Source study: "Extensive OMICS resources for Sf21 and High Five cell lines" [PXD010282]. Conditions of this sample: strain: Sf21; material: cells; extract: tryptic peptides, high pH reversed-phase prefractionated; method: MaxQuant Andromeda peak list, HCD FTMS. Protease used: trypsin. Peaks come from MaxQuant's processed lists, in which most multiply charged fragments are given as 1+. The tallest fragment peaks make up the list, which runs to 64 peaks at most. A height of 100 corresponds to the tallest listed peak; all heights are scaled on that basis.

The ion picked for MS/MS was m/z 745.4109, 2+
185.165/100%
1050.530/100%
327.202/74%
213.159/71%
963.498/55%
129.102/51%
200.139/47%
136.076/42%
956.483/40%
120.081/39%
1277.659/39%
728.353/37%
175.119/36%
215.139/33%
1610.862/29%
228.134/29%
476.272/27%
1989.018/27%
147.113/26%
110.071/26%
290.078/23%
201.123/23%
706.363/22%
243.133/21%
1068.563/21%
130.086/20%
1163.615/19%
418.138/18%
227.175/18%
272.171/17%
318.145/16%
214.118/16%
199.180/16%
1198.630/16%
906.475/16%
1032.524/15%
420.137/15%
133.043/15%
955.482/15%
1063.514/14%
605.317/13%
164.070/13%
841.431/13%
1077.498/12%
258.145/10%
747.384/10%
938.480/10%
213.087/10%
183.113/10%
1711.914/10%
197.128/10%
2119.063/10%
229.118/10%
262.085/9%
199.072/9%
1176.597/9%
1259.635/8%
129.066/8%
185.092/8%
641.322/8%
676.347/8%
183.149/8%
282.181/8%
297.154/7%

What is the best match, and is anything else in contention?
LVNLSGSLTESLEK
Certainty: 99%

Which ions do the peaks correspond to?
147.11 is y1 +K; 476.27 is y4 +SLE; 605.32 is y5 +E; 706.36 is y6 +T; 906.48 is y8 +SL; 963.50 is y9 +G; 1050.53 is y10 +S; 1163.62 is y11 +L; 1277.66 is y12 +N; 213.16 is b2 +LV; 327.20 is b3 +N; 129.10 is y1-H2O; 130.09 is y1-NH3; 258.15 is y2-H2O; 1032.52 is y10-H2O; 185.17 is a2; 183.11 is int. LS-H2O; 197.13 is int. LT-H2O; 200.14 is int. NL-CO; 201.12 is int. LS; 214.12 is int. VN; 215.14 is int. LT; 228.13 is int. NL; 243.13 is int. LE

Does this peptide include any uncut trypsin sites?
No missed sites.

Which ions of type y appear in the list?
y1, y4, y5, y6, y8, y9, y10, y11 and y12.

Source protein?
Cystathionine beta-synthase (LOC118275758, A0A9R0DQP8, Spodoptera frugiperda), residues 937 to 950 (not unique: other genes encoding it, 1).

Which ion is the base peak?
What appears at m/z 185.165 is a2, namely the first 2 residues (LV), charge 1+, minus CO.